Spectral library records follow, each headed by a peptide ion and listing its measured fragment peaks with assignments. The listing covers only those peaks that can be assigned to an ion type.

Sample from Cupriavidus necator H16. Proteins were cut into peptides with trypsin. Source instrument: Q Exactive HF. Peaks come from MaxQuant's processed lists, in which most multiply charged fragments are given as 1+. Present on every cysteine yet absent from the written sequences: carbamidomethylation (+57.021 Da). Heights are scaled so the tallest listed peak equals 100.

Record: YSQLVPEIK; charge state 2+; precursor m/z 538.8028
  101.072(26) imm. Q
  129.103(21) y1-H2O
  130.087(14) y1-NH3
  136.076(100) imm. Y
  147.113(25) y1
  197.129(3) internal-VP
  214.155(5) internal-QL-CO
  216.099(11) internal-SQ
  223.108(15) a2
  227.103(16) internal-PE
  242.152(3) internal-QL
  242.186(4) y2-H2O
  251.103(17) b2
  260.198(31) y2
  329.183(8) internal-SQL
  340.187(7) internal-PEI
  361.150(4) b3-H2O
  371.232(2) y3-H2O
  468.282(3) y4-H2O
  486.293(41) y4
  585.361(7) y5
  698.444(7) y6
Chance of being right: 99%

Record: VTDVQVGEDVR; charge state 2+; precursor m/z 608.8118
  101.072(28) imm. Q
  173.129(56) a2
  175.119(30) y1
  183.114(28) b2-H2O
  201.124(38) b2
  274.187(100) y2
  298.141(24) b3-H2O
  316.150(43) b3
  575.278(57) y5
  674.350(32) y6
  785.377(24) y7-NH3
  802.411(32) y7
  901.474(29) y8
  1016.504(34) y9
Chance of being right: 99%

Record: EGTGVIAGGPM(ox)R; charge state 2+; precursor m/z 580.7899
  102.055(17) a1
  157.134(20) internal-IA-CO
  158.091(9) y1-NH3
  159.077(21) a2
  169.061(20) b2-H2O
  175.119(18) y1
  185.129(10) internal-IA
  187.071(11) b2
  258.145(12) internal-TGV
  270.106(18) b3-H2O
  327.130(70) b4-H2O
  345.141(13) b4
  416.214(19) a5
  426.198(37) b5-H2O
  444.214(12) b5
  469.253(50) y5-CH4SO
  476.230(10) y4
  533.250(62) y5
  540.287(100) y6-CH4SO
  604.289(72) y6
  653.372(87) y7-CH4SO
  717.374(83) y7
  752.442(12) y8-CH4SO
  809.461(20) y9-CH4SO
  873.461(9) y9
Chance of being right: 99%